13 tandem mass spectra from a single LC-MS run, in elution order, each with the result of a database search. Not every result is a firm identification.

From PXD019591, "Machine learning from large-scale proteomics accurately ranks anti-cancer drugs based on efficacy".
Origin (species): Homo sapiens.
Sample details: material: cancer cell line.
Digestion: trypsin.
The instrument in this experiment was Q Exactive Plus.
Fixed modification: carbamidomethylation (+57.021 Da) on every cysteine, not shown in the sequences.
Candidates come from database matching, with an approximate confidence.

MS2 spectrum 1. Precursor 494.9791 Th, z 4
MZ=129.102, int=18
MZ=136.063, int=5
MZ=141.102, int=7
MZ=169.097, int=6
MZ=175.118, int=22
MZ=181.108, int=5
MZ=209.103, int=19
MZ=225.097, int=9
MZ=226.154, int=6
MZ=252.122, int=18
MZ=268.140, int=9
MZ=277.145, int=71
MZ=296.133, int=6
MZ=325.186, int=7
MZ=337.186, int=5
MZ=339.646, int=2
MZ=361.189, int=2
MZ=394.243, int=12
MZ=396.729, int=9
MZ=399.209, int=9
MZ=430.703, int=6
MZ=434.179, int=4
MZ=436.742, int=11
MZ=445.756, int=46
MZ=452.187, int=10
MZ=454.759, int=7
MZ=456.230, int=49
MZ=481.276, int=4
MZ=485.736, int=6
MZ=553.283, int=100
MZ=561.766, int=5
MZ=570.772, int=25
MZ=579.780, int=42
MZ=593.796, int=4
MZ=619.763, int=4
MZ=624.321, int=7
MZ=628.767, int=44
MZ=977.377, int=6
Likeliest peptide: HASSS(+79.97)PESPKPAPAPGSHR
Match probability: 45%
Not ruled out: HASSSPES(+79.97)PKPAPAPGSHR, 35%; HASS(+79.97)SPESPKPAPAPGSHR, 15%
Positional isomers that this scan does not fully resolve.
Ions assigned for the first candidate:
ion	m/z
y5	553.283
y5++	277.145
y4	456.230
b12++	628.767
b12-H3PO4++	579.780
y1	175.118
b2	209.103
int. PKPA	394.243
b5-H3PO4	452.187
y3	399.209
int. SH	225.097
a3	268.140
y6	624.321
int. PA-CO	141.102
int. PK	226.154
b3	296.133
int. PA	169.097
int. PAPA	337.186
a2	181.108
b12-H2O++	619.763
y7++	361.189
b7-H3PO4++	339.646

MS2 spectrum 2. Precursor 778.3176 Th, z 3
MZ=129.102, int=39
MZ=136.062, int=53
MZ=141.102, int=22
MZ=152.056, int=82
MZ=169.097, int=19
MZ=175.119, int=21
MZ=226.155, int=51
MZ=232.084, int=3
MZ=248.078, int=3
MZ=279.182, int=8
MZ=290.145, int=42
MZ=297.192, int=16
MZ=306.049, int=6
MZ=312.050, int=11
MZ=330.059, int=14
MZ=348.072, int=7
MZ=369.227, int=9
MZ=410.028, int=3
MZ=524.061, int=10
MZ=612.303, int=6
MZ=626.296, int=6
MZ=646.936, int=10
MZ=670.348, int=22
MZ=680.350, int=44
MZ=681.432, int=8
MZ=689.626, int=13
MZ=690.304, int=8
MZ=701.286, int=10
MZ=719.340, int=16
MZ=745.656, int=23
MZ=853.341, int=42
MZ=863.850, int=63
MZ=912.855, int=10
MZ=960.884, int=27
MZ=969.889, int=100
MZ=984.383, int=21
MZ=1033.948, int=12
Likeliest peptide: APKPDGPGGGPGGS(+79.97)HMGGNYGDDR
Match probability: 90%
Ions assigned:
ion	m/z
y21-H3PO4++	969.889
y19-H3PO4++	863.850
int. PK	226.155
y2	290.145
y8	853.341
prec-H3PO4+++	745.656
a2	141.102
y1	175.119
y9	984.383
b2	169.097
b3	297.192
y22-H3PO4++	1033.948
y14-H3PO4++	701.286
b3-H2O	279.182
b15-H3PO4++	626.296

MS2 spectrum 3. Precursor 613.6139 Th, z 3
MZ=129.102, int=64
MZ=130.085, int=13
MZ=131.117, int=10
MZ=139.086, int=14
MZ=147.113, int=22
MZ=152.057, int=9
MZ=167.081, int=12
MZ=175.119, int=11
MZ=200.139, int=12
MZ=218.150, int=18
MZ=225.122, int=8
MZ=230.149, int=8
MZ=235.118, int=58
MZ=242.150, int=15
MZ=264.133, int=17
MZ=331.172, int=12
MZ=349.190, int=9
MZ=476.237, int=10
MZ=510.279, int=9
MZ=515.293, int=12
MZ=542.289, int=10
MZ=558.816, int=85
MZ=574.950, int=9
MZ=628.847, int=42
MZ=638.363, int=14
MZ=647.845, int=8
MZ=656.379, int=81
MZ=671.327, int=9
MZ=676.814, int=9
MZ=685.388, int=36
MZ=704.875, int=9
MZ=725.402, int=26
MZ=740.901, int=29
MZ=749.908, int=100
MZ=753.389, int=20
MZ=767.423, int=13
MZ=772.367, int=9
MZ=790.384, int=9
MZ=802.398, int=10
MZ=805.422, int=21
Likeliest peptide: HPTGNS(+79.97)ITKS(+79.97)PPLMAK
Match probability: 55%
Not ruled out: HPTGNSIT(+79.97)KS(+79.97)PPLMAK, 25%; HPT(+79.97)GNSITKS(+79.97)PPLMAK, 15%
Positional isomers that this scan does not fully resolve.
Ions assigned for the first candidate:
ion	m/z
y6	656.379
y1-H2O	129.102
b2	235.118
y7-H3PO4	725.402
y1	147.113
y2	218.150
y1-NH3	130.085
y2-H2O	200.139
y8++	476.237
y15-H3PO4++	802.398
b8-H3PO4	790.384
y3	349.190

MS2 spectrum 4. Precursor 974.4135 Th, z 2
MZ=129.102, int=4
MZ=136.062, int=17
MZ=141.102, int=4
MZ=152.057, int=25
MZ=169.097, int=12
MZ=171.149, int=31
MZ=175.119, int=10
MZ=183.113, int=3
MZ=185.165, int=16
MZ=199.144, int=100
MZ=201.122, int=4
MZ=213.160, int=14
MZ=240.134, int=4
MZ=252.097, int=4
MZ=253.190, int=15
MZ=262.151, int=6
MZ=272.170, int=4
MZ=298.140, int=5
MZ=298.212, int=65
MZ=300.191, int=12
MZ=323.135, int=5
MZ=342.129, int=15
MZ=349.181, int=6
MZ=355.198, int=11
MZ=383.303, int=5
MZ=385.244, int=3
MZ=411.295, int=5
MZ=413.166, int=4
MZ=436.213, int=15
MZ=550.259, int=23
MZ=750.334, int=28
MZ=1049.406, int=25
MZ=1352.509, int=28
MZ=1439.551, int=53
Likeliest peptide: VVVISSSEDS(+79.97)DAENSSSR
Match probability: 90%
Not ruled out: VVVISSS(+79.97)EDSDAENSSSR, 5%
Positional isomers that this scan does not fully resolve.
Ions assigned for the first candidate:
ion	m/z
b2	199.144
b3	298.212
y14-H3PO4	1439.551
a2	171.149
y13-H3PO4	1352.509
y7	750.334
y10-H3PO4	1049.406
y5	550.259
int. VI-CO	185.165
y4	436.213
int. VI	213.160
int. VIS	300.191
y1	175.119
y2	262.151
y3	349.181
b4	411.295
a4	383.303
int. IS	201.122
int. IS-H2O	183.113

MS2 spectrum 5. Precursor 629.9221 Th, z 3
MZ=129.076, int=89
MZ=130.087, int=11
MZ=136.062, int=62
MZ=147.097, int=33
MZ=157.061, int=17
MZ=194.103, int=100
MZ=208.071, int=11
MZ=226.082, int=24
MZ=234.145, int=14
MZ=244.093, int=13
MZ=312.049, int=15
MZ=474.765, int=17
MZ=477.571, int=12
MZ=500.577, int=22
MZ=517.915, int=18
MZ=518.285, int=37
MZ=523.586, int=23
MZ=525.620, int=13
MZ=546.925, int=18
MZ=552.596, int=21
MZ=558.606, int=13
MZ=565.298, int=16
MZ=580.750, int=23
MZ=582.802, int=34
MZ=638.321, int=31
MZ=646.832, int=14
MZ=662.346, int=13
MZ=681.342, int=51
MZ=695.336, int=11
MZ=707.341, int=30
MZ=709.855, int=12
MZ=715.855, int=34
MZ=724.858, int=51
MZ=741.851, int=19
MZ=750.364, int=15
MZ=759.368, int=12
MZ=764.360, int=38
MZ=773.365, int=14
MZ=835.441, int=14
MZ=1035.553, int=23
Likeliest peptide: S(+79.97)SSSS(+79.97)QESLNRPFSSK
Match probability: 55%
Not ruled out: SS(+79.97)SSS(+79.97)QESLNRPFSSK, 35%
Positional isomers that this scan does not fully resolve.
Ions assigned for the first candidate:
ion	m/z
y13-H3PO4++	724.858
y12-H3PO4++	681.342
y9++	518.285
y10++	582.802
y11-NH3++	638.321
y9	1035.553
y8++	474.765
b2-H3PO4	157.061
y5	565.298
y7	835.441
y2	234.145
y11++	646.832
b3-H3PO4	244.093
y1-NH3	130.087

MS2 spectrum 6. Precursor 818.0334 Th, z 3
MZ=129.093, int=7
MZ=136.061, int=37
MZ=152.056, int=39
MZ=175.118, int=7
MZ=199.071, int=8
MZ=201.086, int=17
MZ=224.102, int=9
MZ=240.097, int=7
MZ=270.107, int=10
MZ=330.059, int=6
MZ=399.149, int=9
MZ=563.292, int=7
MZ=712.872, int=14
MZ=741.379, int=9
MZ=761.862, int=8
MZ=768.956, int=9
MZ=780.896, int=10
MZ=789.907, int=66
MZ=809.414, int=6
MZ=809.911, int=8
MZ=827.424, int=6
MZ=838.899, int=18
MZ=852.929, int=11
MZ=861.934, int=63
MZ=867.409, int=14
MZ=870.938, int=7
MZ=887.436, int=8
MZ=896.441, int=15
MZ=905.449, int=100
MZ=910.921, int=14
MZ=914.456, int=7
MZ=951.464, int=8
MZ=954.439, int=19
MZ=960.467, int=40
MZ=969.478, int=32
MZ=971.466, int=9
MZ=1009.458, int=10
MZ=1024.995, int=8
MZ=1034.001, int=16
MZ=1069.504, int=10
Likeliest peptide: ESAEQSSGPGPSLRPQNS(+79.97)TTWR
Match probability: 85%
Not ruled out: ESAEQSSGPGPS(+79.97)LRPQNSTTWR, 5%; ESAEQSSGPGPSLRPQNST(+79.97)TWR, 5%
Positional isomers that this scan does not fully resolve.
Ions assigned for the first candidate:
ion	m/z
y17-H3PO4++	905.449
y14-H3PO4++	789.907
y16-H3PO4++	861.934
y18-H3PO4++	969.478
y17++	954.439
y14++	838.899
int. AE	201.086
y19-H3PO4++	1034.001
y12-H3PO4++	712.872
y15++	867.409
y16++	910.921
b3-H2O	270.107
y18-H2O++	1009.458
y13-H3PO4++	741.379
y8-H3PO4	971.466
b4-H2O	399.149
b2-H2O	199.071
y12++	761.862
y4	563.292
y1	175.118

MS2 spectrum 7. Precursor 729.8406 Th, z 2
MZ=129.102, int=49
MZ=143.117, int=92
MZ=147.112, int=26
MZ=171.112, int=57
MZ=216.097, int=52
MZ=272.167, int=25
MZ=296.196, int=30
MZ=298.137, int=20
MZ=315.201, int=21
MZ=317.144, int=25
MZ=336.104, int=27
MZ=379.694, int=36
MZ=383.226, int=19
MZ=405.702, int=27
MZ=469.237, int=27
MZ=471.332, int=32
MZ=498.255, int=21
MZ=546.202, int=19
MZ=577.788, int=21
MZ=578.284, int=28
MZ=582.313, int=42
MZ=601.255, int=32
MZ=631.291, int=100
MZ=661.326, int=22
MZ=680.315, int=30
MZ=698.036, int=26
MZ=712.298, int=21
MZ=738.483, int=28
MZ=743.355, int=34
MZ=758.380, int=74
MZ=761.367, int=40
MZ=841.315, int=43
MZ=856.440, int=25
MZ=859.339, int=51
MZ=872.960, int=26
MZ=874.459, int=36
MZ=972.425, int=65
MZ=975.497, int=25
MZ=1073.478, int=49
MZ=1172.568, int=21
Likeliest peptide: GITNTLEESSS(+79.97)LK
Match probability: 45%
Not ruled out: GITNTLEES(+79.97)SSLK, 30%; GITNTLEESS(+79.97)SLK, 25%
Positional isomers that this scan does not fully resolve.
Ions assigned for the first candidate:
ion	m/z
a2	143.117
y8	972.425
b2	171.112
y7	859.339
y9	1073.478
y1-H2O	129.102
y7-H3PO4	761.367
y5	601.255
b5-H2O	469.237
y1	147.112
int. TNT	317.144
y9-H3PO4	975.497

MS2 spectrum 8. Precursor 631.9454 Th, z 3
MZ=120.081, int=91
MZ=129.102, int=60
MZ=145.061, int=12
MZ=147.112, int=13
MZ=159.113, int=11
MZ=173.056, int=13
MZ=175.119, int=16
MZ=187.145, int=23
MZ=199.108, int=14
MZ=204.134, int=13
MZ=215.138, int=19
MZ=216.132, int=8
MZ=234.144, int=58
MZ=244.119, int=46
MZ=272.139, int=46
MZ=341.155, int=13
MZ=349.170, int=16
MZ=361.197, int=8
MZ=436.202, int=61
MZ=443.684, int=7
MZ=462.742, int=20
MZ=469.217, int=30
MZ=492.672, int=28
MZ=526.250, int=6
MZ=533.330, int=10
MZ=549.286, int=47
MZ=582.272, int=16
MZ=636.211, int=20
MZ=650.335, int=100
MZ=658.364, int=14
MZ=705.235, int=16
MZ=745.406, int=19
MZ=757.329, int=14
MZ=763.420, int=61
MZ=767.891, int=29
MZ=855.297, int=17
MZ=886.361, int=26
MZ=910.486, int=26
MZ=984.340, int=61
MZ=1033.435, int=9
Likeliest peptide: RDS(+79.97)QSSNEFLTISDSK
Match probability: 95%
Ions assigned:
ion	m/z
y6	650.335
F immonium	120.081
y4	436.202
b8	984.340
y7	763.420
y1-H2O	129.102
y2	234.144
y5	549.286
b4-H3PO4	469.217
b8++	492.672
b8-H3PO4	886.361
y8	910.486
int. LT-CO	187.145
b5-H2O	636.211
y7-H2O	745.406
int. LT	215.138
b7	855.297
y3	349.170
y1	147.112
b3-H3PO4	341.155
b9-H3PO4	1033.435
y2-H2O	216.132
b8-H3PO4++	443.684

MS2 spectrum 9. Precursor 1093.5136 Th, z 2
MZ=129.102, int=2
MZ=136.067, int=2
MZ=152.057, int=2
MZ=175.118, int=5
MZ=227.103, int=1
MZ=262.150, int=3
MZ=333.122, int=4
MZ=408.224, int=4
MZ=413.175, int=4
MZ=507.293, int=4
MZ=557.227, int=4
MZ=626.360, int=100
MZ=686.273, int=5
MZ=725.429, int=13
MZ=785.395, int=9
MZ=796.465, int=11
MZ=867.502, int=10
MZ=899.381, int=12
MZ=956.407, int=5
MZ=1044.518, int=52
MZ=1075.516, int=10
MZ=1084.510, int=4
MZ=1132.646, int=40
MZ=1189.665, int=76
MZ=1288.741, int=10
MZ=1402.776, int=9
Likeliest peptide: AASGGSGS(+79.97)ENVGPPAAAVPGPLSR
Match probability: 35%
Not ruled out: AASGGS(+79.97)GSENVGPPAAAVPGPLSR, 35%; AAS(+79.97)GGSGSENVGPPAAAVPGPLSR, 20%
Positional isomers that this scan does not fully resolve.
Ions assigned for the first candidate:
ion	m/z
y6	626.360
y13	1189.665
prec-H3PO4++	1044.518
y12	1132.646
y7	725.429
b11-H3PO4	899.381
y8	796.465
y9	867.502
y14	1288.741
y15	1402.776
b12-H3PO4	956.407
y1	175.118
b9-H3PO4	686.273
int. PPAAAV	507.293
prec-H2O++	1084.510
b8-H3PO4	557.227
int. PPAAA	408.224
b6-H2O	413.175
y2	262.150

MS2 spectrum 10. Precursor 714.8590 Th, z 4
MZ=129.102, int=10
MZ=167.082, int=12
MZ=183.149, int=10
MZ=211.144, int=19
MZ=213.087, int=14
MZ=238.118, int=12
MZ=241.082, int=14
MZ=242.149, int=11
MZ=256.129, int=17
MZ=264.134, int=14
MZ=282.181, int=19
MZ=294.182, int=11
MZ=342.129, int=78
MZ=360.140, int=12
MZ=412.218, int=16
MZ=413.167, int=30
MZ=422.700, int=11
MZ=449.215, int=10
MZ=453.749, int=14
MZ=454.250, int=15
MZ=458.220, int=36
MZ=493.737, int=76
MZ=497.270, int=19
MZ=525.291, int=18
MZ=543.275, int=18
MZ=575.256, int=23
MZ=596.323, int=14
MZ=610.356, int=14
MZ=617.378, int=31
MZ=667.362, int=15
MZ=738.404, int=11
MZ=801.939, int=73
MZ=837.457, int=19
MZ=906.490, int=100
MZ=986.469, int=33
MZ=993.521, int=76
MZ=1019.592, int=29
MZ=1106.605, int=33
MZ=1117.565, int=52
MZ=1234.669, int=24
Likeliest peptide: S(+79.97)PPGAGGSPPGAAVAPSALQLSPAAAAAAAHR
Match probability: 75%
Not ruled out: SPPGAGGS(+79.97)PPGAAVAPSALQLSPAAAAAAAHR, 10%
Positional isomers that this scan does not fully resolve.
Ions assigned for the first candidate:
ion	m/z
y10	906.490
y11	993.521
y17++	801.939
b13-H3PO4	986.469
y12	1106.605
y13	1234.669
y11++	497.270
y18++	837.457
y5	525.291
int. APS	256.129
y4	454.250
y7	667.362
b3-H3PO4	264.134
y10++	453.749
int. PSALQL	610.356
y6	596.323
int. APS-H2O	238.118
b2-H3PO4	167.082
int. LQ	242.149
y8	738.404
b6-H3PO4	449.215

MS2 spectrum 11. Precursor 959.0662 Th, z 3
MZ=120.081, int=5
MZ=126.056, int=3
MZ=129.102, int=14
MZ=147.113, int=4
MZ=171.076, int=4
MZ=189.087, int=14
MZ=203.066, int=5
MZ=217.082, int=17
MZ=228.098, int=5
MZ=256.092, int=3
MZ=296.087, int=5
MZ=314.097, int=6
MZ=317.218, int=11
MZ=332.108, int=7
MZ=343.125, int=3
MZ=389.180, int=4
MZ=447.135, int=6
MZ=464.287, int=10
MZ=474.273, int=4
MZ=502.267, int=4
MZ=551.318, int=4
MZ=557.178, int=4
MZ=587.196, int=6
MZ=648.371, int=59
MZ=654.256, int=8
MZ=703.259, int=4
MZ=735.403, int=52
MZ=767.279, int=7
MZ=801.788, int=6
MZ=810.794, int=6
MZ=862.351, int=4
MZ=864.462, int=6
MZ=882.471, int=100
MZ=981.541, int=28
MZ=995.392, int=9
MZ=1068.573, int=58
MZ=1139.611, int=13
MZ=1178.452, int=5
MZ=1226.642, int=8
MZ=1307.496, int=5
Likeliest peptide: SEDDSAKFDS(+79.97)NEEDSASVFSPSFGLK
Match probability: 95%
Not ruled out: SEDDS(+79.97)AKFDSNEEDSASVFSPSFGLK, 5%
Positional isomers that this scan does not fully resolve.
Ions assigned for the first candidate:
ion	m/z
y8	882.471
y6	648.371
y10	1068.573
y7	735.403
y9	981.541
b2	217.082
a2	189.087
y1-H2O	129.102
y11	1139.611
y3	317.218
y4	464.287
b9	995.392
y12	1226.642
b12-H3PO4++	654.256
b3	332.108
b4	447.135
b6-H2O	587.196
b3-H2O	314.097
y8-H2O	864.462
F immonium	120.081
int. DS	203.066
b12-H3PO4	1307.496
b11-H3PO4	1178.452
int. PSFG	389.180
y5	551.318
int. PSFGL	502.267
b8-H2O	862.351
y1	147.113

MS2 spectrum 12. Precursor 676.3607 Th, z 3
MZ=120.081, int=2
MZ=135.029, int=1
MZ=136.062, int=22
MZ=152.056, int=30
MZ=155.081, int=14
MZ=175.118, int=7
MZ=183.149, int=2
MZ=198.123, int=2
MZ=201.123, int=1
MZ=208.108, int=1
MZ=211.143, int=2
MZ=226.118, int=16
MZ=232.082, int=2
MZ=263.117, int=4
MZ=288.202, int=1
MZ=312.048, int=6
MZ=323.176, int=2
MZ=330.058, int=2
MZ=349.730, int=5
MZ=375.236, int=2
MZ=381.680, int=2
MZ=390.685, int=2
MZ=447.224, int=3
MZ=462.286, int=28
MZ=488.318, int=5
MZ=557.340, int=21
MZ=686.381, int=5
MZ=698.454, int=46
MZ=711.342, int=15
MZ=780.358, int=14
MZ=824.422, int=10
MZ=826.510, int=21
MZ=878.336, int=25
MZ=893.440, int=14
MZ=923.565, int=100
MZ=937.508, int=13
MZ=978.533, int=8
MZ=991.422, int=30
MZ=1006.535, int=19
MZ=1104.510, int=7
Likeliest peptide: S(+79.97)PRPTGSDLLPGAPILSLR
Match probability: 80%
Not ruled out: SPRPTGS(+79.97)DLLPGAPILSLR, 10%; SPRPT(+79.97)GSDLLPGAPILSLR, 10%
Positional isomers that this scan does not fully resolve.
Ions assigned for the first candidate:
ion	m/z
y9	923.565
y6	698.454
b9	991.422
y9++	462.286
b8	878.336
y8	826.510
b10-H3PO4	1006.535
int. PGA	226.118
b9-H3PO4	893.440
b8-H3PO4	780.358
int. PG	155.081
b10	1104.510
y1	175.118
y6++	349.730
y4	488.318
b9-H3PO4++	447.224
b8-H3PO4++	390.685
y3	375.236
int. LP	211.143
int. LP-CO	183.149
int. LS	201.123
y2	288.202

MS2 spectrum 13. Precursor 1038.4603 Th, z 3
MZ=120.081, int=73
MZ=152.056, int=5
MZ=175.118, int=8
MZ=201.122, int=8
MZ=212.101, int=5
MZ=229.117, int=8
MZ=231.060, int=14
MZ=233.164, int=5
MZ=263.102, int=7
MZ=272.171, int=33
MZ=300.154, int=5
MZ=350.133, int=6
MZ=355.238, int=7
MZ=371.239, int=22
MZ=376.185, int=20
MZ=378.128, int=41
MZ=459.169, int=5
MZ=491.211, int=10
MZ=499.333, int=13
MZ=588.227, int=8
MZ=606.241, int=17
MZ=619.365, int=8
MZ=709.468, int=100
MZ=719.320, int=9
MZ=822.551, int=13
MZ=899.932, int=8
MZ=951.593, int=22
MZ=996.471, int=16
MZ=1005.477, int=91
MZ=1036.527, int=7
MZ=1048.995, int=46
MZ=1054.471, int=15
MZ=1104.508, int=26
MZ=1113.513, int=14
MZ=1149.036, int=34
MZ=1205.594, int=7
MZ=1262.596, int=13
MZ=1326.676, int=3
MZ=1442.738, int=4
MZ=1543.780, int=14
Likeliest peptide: DDFLDLAESPNAS(+79.97)DTECSDEIPLKVPR
Match probability: 80%
Not ruled out: DDFLDLAESPNASDT(+79.97)ECSDEIPLKVPR, 10%; DDFLDLAESPNASDTECS(+79.97)DEIPLKVPR, 10%
Positional isomers that this scan does not fully resolve.
Ions assigned for the first candidate:
ion	m/z
y6	709.468
y18-H3PO4++	1005.477
F immonium	120.081
y19-H3PO4++	1048.995
b3	378.128
y21-H3PO4++	1149.036
y2	272.171
y8	951.593
y3	371.239
int. DFL	376.185
b5	606.241
y18++	1054.471
y20-H3PO4++	1113.513
y13	1543.780
b2	231.060
y7	822.551
y4	499.333
b4	491.211
b6	719.320
y16-H3PO4++	899.932
y1	175.118
b5-H2O	588.227
int. LD-CO	201.122
int. LD	229.117
int. DF	263.102
y6++	355.238
a3	350.133
int. DLA	300.154
int. PN	212.101
y12	1442.738